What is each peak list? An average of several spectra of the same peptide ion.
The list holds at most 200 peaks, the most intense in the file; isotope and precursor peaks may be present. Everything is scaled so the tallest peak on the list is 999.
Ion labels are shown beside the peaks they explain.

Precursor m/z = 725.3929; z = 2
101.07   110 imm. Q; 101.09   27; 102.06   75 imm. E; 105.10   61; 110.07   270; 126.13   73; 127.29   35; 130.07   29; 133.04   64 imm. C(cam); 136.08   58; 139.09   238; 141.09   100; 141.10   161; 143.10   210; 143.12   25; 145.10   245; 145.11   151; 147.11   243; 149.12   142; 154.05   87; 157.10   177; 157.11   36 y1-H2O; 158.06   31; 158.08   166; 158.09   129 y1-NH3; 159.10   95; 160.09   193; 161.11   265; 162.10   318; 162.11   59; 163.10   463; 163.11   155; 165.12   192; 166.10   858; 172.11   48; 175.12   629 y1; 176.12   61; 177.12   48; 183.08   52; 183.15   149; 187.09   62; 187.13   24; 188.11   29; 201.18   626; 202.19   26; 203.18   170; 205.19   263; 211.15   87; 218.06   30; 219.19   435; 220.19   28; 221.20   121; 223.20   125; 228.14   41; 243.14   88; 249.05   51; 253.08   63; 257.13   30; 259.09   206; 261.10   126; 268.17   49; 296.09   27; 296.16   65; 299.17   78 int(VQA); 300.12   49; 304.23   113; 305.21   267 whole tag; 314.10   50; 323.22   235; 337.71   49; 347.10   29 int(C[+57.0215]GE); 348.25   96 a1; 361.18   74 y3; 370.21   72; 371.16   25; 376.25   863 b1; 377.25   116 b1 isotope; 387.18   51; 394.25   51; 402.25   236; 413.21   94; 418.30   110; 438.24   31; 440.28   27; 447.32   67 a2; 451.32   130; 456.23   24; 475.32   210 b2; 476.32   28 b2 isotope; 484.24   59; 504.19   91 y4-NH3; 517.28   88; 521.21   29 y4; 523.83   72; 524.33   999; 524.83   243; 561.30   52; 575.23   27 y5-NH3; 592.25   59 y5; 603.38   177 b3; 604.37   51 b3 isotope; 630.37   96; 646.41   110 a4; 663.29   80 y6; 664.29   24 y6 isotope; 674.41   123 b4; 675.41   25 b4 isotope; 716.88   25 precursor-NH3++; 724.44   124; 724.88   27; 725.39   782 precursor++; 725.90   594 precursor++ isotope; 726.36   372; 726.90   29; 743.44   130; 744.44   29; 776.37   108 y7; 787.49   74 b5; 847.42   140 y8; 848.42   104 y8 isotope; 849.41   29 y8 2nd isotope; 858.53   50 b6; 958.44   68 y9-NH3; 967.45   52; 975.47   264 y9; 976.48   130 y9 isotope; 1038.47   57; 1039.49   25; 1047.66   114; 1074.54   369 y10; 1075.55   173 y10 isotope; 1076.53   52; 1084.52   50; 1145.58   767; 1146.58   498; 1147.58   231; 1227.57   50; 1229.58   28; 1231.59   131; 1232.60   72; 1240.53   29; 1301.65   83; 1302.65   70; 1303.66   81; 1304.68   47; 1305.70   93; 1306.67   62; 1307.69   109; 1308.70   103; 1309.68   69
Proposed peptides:
  [+304.2054]-AVQALAAC[+57.0215]GER, 99%
Theoretical neutral mass: 1448.7713 Da
Matched intensity: 31%
Bond coverage: 9 of 10
Protein match: Glutaredoxin 4 (grxD, P0AC69)
Residues: 36-46

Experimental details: Source organism: Escherichia coli. Fragment ions were generated by HCD.